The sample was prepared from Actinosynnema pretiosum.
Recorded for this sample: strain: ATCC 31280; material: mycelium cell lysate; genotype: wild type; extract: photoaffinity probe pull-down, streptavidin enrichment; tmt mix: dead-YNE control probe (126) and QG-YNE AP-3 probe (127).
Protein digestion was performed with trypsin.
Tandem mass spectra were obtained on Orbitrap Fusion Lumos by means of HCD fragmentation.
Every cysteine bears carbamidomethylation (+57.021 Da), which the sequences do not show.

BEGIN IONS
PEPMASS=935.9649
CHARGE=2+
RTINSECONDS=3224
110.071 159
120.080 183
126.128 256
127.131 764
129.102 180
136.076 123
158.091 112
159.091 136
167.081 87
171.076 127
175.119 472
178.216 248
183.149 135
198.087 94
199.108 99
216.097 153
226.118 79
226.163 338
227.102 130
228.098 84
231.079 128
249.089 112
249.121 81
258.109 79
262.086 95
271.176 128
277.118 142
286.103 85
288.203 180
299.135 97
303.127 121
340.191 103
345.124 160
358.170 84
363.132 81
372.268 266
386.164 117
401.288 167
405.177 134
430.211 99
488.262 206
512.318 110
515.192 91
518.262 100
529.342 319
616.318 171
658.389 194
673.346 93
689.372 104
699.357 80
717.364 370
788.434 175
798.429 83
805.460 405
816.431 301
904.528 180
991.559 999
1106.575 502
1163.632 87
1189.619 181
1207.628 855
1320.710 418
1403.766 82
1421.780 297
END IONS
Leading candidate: STGGM[Oxidation]TLTDSVFEQLLR - confident
Molecular formula: C79H131N21O29S; Theoretical neutral mass: 1869.9142 Da; Intensity explained: 59%; Backbone bonds with an ion: 13 of 16; Source protein: ATP-dependent Clp protease proteolytic subunit (clpP, A0AA45R7P1); Protein positions: 3-19; Specificity: one end was not made by the enzyme; Order taken from the database: S1-G4
Marked peaks: 991.559 y8 | 1207.628 y10 | 1106.575 y9 | 175.119 y1 | 1320.710 y11 | 805.460 y6 | 529.342 y4 | 1421.780 y12 | 658.389 y5 | 120.080 Imm-F | 1189.619 y10-H2O | 288.203 y2 | 904.528 y7 | 788.434 y6-NH3 | 401.288 y3 | 216.097 TGG internal | 277.118 FE internal | 405.177 FEQ internal | 231.079 M[Oxidation]T-H2O internal | 271.176 y2-NH3 | 171.076 b2-H2O | 303.127 b4 | 386.164 b5-CH4SO | 249.089 M[Oxidation]T internal | 158.091 y1-NH3 | 512.318 y4-NH3 | 518.262 FEQL internal | 262.086 GGM[Oxidation] internal | 198.087 TGG-H2O internal | 228.098 b3-H2O | 1403.766 y12-H2O | 363.132 TGGM[Oxidation] internal | 258.109 EQ internal